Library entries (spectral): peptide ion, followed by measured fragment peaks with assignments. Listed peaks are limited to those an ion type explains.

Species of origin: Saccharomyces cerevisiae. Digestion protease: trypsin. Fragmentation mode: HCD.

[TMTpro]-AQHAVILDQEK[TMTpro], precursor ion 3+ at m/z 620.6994
-----
  [110.071, 1840] imm(H)
  [305.214, 505] intact tag
  [321.188, 8579] b3(2+)
  [356.707, 10000] b4(2+)
  [376.251, 592] b1
  [406.241, 4312] b5(2+)
  [451.320, 2177] y1
  [462.783, 627] b6(2+)
  [463.284, 639] b6(2+) 13C
  [504.310, 3926] b2
  [562.352, 284] y2-18
  [576.838, 279] b8(2+)
  [580.362, 1245] y2
  [641.369, 807] b3
  [691.394, 900] y3-17
  [708.420, 965] y3
  [712.405, 611] b4
  [811.473, 406] b5
  [823.447, 1602] y4
  [936.530, 1411] y5
  [1049.613, 531] y6
-----
P(correct): 0.99

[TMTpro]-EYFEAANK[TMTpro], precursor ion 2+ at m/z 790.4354
-----
  [305.214, 6117] intact tag
  [406.262, 2104] a1
  [434.257, 8983] b1
  [451.320, 4752] y1
  [565.363, 4676] y2
  [569.326, 1371] a2
  [597.320, 6393] b2
  [636.400, 4928] y3
  [707.437, 4380] y4
  [716.396, 1397] a3
  [744.388, 5580] b3
  [781.922, 1838] p-17(2+)
  [836.478, 2384] y5
  [845.437, 1774] a4
  [873.431, 10000] b4
  [944.467, 8447] b5
  [983.549, 3391] y6
  [987.509, 986] a6
  [1015.506, 6193] b6
  [1129.546, 4203] b7
  [1146.610, 3275] y7
-----
P(correct): 0.99

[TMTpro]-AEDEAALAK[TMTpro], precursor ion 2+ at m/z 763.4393
-----
  [305.213, 2054] intact tag
  [348.256, 1162] a1
  [376.250, 2153] b1
  [451.318, 5912] y1
  [505.292, 1571] b2
  [522.355, 5210] y2
  [620.318, 4490] b3
  [635.438, 4129] y3
  [706.475, 3098] y4
  [721.366, 949] a4
  [749.360, 4632] b4
  [777.511, 2347] y5
  [820.397, 6032] b5
  [891.433, 10000] b6
  [906.553, 3013] y6
  [1004.517, 7222] b7
  [1021.581, 1228] y7
  [1075.552, 3805] b8
  [1150.620, 1876] y8
-----
P(correct): 0.99